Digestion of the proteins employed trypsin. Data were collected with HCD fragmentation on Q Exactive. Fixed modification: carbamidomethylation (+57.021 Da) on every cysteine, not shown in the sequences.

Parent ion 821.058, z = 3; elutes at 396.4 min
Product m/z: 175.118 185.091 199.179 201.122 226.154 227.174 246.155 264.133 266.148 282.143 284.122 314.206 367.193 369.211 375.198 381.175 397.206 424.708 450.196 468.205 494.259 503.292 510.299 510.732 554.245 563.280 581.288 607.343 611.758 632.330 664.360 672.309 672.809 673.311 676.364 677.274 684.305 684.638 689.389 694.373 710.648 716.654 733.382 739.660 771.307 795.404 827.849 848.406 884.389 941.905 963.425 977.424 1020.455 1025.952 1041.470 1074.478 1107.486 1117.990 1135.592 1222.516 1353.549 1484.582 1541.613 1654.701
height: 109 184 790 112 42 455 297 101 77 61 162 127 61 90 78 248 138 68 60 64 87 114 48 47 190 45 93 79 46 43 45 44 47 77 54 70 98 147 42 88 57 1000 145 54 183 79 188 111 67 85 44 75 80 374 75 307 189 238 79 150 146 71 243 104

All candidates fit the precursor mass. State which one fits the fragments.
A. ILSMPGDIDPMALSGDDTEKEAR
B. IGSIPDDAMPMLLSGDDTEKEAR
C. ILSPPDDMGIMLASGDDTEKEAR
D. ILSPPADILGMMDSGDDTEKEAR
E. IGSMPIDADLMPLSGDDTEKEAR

ILSPPADILGMMDSGDDTEKEAR, choice D. Compare the matched b and y ions: 18 for A, 14 for B, 20 for C, 32 for D and 14 for E.

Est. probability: 99%
Fragment assignments: 716.654 is y20^3 | 199.179 is a2 | 227.174 is b2 | 1025.952 is y19^2 | 1074.478 is y20^2 | 246.155 is y2 | 381.175 is int. PPAD | 1541.613 is y14 | 1117.990 is y21^2 | 554.245 is y10^2 | 1107.486 is y10 | 827.849 is y15^2 | 185.091 is int. SP | 771.307 is y14^2 | 284.122 is int. PAD | 1222.516 is y11 | 1353.549 is y12 | 733.382 is y6 | 397.206 is int. PADI | 314.206 is b3 | 503.292 is y4 | 201.122 is int. LS | 848.406 is y7 | 175.118 is y1 | 1654.701 is y15 | 264.133 is int. SPP-H2O | 694.373 is b7 | 494.259 is int. PPADI | 941.905 is y17^2 | 1020.455 is y9 | 607.343 is int. PPADIL | 375.198 is y3 | 266.148 is int. PPA | 977.424 is y18^2 | 1484.582 is y13 | 677.274 is y12^2 | 424.708 is y7^2 | 884.389 is y16^2 | 367.193 is y6^2 | 282.143 is int. SPP | 676.364 is b7-H2O | 510.732 is y9^2 | 611.758 is y11^2 | 963.425 is y8 | 632.330 is y5